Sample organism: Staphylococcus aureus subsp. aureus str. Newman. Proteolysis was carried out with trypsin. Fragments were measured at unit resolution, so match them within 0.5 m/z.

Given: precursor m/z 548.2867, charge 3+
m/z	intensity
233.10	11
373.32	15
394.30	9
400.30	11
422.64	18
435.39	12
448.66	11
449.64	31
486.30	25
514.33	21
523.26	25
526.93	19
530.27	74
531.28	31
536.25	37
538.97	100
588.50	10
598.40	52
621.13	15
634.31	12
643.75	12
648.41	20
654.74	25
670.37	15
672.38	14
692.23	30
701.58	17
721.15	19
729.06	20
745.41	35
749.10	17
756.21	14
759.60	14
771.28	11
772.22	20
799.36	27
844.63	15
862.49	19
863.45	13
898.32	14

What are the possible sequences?
HMC[+57.0215]GALEVFPQIIK, confident

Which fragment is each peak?
373.32 → y3
400.30 → b7^2+
449.64 → b8^2+
486.30 → b4
514.33 → b9-H2O^2+
523.26 → b9^2+
598.40 → y5
670.37 → b6
692.23 → b12^2+
745.41 → y6
749.10 → b13^2+
799.36 → b7
844.63 → y7

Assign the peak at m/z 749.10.
The ion b13^2+ gives the peak at m/z 749.10; it corresponds to the first 13 residues (HMCGALEVFPQII), charge 2+.

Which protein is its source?
Molybdopterin molybdenumtransferase (moeA, P65407), residues 324 to 337.

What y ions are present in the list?
y3, y5, y6 and y7.

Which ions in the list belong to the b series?
b4, b6, b7, b8, b9, b12 and b13.